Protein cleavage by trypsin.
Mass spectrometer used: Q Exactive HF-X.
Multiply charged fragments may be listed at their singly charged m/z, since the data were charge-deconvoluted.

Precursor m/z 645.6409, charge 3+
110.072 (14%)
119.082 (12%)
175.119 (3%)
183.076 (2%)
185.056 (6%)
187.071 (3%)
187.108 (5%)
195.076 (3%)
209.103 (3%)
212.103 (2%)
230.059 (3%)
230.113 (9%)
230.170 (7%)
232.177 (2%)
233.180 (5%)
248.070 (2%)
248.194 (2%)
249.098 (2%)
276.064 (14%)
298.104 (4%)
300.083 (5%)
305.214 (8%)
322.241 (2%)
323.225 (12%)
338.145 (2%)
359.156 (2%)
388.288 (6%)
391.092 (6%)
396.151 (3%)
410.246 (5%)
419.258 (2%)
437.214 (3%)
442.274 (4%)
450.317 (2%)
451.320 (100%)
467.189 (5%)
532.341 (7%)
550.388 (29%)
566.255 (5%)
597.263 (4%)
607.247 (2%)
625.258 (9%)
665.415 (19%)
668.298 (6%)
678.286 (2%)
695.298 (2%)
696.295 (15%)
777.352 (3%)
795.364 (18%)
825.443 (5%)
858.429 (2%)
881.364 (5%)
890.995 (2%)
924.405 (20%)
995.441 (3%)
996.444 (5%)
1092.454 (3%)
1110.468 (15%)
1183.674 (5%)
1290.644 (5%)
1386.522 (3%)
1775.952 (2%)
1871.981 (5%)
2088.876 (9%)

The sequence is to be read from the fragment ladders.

For the precursor at m/z 645.6409 in charge state 3+, the neutral mass is 1933.901 Da.

Reading the y ions from the C-terminus, with water plus a proton (19.018) as the start:
y1 451.320: +432.302 = K(+304.21)
y2 550.388: +99.068 = V
y3 665.415: +115.027 = D
y4 825.443: +160.028 = C(+57.02)
Going from the last y ion to the whole peptide (MH+): 1109.47 = a gap (residues unknown)

b series from the N-terminal end, starting value H+ (1.007):
b2 230.113: +229.106 = a mass that would fit Q + T
b3 359.156: +129.043 = E
b5 625.258: +266.102 = a mass that would fit E + H
b6 696.295: +71.037 = A
b7 795.364: +99.069 = V
b8 924.405: +129.041 = E
b9 995.441: +71.036 = A
b10 1110.468: +115.027 = D

That gives [229.106 Da]E[266.102 Da]AVEADC(cam)DVK(tmtpro); these steps do not settle the rest.

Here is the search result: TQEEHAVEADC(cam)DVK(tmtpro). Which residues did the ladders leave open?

The gap of 229.106 is TQ, calculated 229.106.
The gap of 266.102 is EH, calculated 266.102.
Total: 1933.901 Da calculated, 1933.901 Da from the precursor.

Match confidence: 0.99
Marked peaks: 110.072 (immonium H); 187.071 (int. AD); 209.103 (int. HA); 212.103 (b2-H2O); 230.113 (b2); 248.070 (int. DC(cam)-CO); 276.064 (int. DC(cam)); 305.214 (whole tag); 338.145 (int. EHA); 359.156 (b3); 391.092 (int. DC(cam)D); 396.151 (int. EEH); 437.214 (int. EHAV); 451.320 (y1); 467.189 (int. EEHA); 550.388 (y2); 597.263 (a5); 607.247 (b5-H2O); 625.258 (b5); 665.415 (y3); 668.298 (a6); 678.286 (b6-H2O); 696.295 (b6); 777.352 (b7-H2O); 795.364 (b7); 825.443 (y4); 924.405 (b8); 995.441 (b9); 1092.454 (b10-H2O); 1110.468 (b10)